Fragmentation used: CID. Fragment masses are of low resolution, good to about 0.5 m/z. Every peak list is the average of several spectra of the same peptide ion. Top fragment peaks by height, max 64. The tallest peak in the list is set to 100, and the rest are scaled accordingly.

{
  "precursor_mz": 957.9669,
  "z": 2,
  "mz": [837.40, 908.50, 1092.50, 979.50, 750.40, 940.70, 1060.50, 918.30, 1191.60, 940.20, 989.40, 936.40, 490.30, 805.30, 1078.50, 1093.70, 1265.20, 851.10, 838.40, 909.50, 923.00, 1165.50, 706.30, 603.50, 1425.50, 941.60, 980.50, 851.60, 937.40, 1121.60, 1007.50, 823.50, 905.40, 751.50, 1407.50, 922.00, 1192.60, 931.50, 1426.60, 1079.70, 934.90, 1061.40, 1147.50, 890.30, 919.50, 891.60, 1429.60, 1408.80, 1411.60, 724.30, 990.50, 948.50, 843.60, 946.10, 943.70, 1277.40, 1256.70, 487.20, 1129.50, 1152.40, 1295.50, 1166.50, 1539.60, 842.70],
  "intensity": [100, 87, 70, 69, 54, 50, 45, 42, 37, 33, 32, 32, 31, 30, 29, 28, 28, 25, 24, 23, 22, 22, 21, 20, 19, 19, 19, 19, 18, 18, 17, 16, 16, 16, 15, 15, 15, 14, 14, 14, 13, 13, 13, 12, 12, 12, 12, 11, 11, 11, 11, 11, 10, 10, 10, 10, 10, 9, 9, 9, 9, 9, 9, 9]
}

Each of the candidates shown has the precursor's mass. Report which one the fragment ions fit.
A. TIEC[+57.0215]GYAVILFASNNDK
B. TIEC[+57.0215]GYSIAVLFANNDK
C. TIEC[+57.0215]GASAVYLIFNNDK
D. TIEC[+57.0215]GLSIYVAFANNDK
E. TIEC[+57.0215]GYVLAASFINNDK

TIEC[+57.0215]GYVLAASFINNDK (E). The b and y ions that match come to 10 for A, 8 for B, 8 for C, 6 for D and 19 for E.

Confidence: high, 99%
Ions assigned:
490.30 y4
706.30 b6-H2O
724.30 b6
750.40 y6
751.50 y6 iso1
805.30 b7-H2O
837.40 y7
838.40 y7 iso1
851.10 y15^2
908.50 y8
909.50 y8 iso1
936.40 b8
937.40 b8 iso1
979.50 y9
980.50 y9 iso1
989.40 b9-H2O
990.50 b9-H2O iso1
1007.50 b9
1060.50 b10-H2O
1061.40 b10-H2O iso1
1078.50 b10
1079.70 b10 iso1
1092.50 y10
1093.70 y10 iso1
1147.50 b11-H2O
1165.50 b11
1166.50 b11 iso1
1191.60 y11
1192.60 y11 iso1
1411.60 y13
1539.60 b14